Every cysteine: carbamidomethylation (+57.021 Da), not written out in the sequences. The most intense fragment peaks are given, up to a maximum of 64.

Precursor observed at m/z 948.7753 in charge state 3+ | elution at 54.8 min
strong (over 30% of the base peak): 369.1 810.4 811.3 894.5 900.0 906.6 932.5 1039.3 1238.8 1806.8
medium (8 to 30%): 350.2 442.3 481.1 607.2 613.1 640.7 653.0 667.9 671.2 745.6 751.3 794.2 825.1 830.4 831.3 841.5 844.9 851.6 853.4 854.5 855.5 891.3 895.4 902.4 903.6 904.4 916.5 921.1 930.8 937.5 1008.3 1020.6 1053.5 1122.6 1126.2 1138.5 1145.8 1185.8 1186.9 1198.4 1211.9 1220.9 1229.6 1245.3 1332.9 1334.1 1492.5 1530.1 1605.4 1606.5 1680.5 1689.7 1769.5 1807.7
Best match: EIIPDS(+79.97)PMDVDEALTVTQPESQPPR (85%)
PTMs: phosphorylation on S6
Calculated mass: 2843.2936 Da
Intensity explained: 36%
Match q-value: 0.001
What each peak is: y3 = 369.1; y12-H2O++ = 667.9; b14-H2O++ = 794.2; y7 = 810.4; y7 isotope = 811.3; b15-H2O++ = 844.9; b16-H3PO4++ = 854.5; b16-H2O++ = 894.5; y17-H2O++ = 932.5; y9 = 1039.3; y10 = 1138.5; b22-H2O++ = 1229.6; b22++ = 1238.8; y22++ = 1245.3; b13 = 1492.5; b14 = 1605.4

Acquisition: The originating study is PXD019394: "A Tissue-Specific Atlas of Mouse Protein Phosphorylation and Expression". Source organism: Mus musculus. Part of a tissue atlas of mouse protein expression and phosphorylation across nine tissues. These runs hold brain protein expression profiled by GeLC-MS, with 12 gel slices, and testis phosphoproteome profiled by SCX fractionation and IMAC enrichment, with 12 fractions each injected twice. Experimental condition: run type: fraction series; material: testis; extract: phosphopeptides, SCX-IMAC enrichment; fraction: 3. Proteins were digested with trypsin. For these measurements the instrument was LTQ Orbitrap and fragmentation was done by CID. MS2 resolution: low (0.5 m/z tolerance).